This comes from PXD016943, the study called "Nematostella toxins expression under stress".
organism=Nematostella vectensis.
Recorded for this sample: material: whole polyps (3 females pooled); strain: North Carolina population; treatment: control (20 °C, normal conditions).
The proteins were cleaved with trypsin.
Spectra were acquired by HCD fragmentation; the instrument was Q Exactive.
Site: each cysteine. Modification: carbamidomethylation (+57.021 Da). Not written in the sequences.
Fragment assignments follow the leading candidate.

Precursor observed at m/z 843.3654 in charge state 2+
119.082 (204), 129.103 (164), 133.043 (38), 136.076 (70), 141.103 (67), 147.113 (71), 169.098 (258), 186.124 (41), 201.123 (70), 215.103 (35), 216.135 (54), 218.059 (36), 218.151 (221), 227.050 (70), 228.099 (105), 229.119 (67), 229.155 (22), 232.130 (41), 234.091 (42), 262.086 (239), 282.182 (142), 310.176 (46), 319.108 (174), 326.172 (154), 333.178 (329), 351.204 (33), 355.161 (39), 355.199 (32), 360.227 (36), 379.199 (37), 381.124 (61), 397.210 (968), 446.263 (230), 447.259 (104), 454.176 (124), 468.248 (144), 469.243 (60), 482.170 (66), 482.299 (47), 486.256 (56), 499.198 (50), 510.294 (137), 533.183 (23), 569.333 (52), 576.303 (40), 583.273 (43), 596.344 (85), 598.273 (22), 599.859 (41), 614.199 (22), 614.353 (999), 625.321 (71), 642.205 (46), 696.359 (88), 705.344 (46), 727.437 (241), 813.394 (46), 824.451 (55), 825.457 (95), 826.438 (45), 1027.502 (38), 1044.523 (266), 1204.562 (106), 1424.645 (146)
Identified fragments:
133.043  C(cam) immonium
136.076  Y immonium
215.103  y2-NH3
232.130  y2
234.091  a2
262.086  b2
319.108  b3
360.227  y3
447.259  y4
454.176  a4
482.170  b4
576.303  y5
642.205  b5
705.344  y6
1027.502  y9-NH3
1044.523  y9
1204.562  y10
1424.645  y12
Candidate: TCGYCPELEESKNV - 99%
Mods: only the fixed ones
Theoretical neutral mass: 1684.7073 Da
Mass error: +5.3 ppm
Cleavages seen: 9 of 13
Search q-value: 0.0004
Protein: ShKT domain-containing protein (NEMVEDRAFT_v1g198760, A7RLA1)
Taxon: Nematostella vectensis
Neutral mass: 1684.716 Da
Specificity: one end was not made by the enzyme
Order taken from the database: T1-C2, P6-L8, N13-V14